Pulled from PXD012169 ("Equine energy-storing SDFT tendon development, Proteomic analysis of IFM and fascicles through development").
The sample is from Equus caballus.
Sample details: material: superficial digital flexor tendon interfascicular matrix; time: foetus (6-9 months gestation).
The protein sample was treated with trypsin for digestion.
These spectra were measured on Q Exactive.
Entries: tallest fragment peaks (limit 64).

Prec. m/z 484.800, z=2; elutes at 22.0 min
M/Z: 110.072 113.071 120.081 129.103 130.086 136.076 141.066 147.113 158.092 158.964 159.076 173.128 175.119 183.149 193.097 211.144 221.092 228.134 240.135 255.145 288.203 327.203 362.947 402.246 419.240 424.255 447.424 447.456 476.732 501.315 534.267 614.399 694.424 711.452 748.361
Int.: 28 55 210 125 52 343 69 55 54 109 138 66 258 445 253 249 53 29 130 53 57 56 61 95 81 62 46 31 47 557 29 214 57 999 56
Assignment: ASVPIVNLR, 99%
Modified residues: none
Formula: C43H77N13O12
Matched intensity: 66%
Bonds covered: 7 of 8
Protein: Collagen alpha-1(XVIII) chain (COL18A1, F6XNR9)
Residues: 1636-1644
Taxon: Equus caballus
Neutral mass: 967.585 Da
Interpreted peaks:
711.452	y6
501.315	y4
183.149	int PI-CO
175.119	y1
211.144	int PI
614.399	y5
159.076	b2
240.135	b3-H2O
402.246	y3
141.066	b2-H2O
424.255	int PIVN
288.203	y2
694.424	y6-NH3
327.203	int IVN
158.092	y1-NH3
228.134	int NL